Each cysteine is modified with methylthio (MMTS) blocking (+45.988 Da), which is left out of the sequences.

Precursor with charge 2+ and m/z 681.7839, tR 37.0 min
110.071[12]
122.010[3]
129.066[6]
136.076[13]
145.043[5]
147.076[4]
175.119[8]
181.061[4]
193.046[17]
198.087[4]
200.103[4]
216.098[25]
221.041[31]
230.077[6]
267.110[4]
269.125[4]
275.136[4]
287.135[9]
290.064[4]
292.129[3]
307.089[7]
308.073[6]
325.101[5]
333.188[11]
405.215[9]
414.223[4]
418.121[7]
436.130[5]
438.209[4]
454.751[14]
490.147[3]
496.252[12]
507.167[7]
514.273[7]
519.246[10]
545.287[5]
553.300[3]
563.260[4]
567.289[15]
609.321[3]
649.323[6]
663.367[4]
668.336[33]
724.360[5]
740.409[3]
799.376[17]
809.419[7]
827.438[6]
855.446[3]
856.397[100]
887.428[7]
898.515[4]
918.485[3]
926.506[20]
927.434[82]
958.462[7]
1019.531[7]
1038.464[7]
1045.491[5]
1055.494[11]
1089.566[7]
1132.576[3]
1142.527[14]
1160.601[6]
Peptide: CASQAGMTAYGTR
Confidence: near certain
Mods: only the fixed ones; Chemical formula: C53H87N17O19S3; Monoisotopic mass: 1361.5526 Da; Share of listed intensity explained: 70%; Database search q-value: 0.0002
Assignments: y1 175.119, y3 333.188, y4 496.252, y5 567.289, y6 668.336, y7 799.376, y8 856.397, y9 927.434, y10 1055.494, y11 1142.527, b2 221.041, b3 308.073, b4 436.130, b5 507.167, y10-NH3 1038.464, y10-H2O++ 519.246, b3-H2O 290.064, b4-H2O 418.121, b5-NH3 490.147, a1 122.010, a2 193.046, internal AG 129.066, internal SQ-H2O 198.087, internal QA 200.103, internal SQ 216.098, internal ASQ-H2O 269.125, internal ASQ 287.135, internal AYG 292.129, Y immonium 136.076
Apparently also in the isolation window: SGSSSAYTGYVER, 2+, precursor 682.31. Ions: y6 724.360, y7 887.428, y8 958.462, y9 1045.491

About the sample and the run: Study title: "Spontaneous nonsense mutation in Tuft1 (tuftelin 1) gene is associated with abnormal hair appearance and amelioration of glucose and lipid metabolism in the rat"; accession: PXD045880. The specimen is from Rattus norvegicus. The proteins had been digested by trypsin. The mass spectrometer used was Orbitrap Exploris 480, with HCD as the fragmentation method.